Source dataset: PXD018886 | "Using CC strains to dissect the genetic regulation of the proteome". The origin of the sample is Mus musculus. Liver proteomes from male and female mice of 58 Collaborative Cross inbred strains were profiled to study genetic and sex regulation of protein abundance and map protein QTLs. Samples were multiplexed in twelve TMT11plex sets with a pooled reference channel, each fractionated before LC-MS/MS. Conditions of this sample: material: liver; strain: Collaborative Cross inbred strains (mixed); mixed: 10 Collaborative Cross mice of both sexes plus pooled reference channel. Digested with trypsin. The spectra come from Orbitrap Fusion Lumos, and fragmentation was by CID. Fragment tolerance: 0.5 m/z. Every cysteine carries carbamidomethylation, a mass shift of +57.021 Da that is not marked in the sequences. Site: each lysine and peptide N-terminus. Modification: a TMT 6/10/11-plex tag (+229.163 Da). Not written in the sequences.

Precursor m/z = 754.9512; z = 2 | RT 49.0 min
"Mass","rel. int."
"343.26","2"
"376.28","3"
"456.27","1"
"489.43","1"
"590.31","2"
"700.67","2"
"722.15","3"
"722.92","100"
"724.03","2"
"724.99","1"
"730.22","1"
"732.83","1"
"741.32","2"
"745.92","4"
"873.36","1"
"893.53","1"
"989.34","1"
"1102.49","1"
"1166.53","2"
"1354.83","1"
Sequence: ILCGM[+15.9949]VTIK - 90%
Precursor mass error: +0.4 ppm
Backbone bonds with an ion: 4 of 8
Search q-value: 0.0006
Order taken from the database: L2-V6
Fragment matches: b1 (343.26) | y1 (376.28) | y2 (489.43) | y3 (590.31) | prec-18^2+ (745.92) | y8 (1166.53)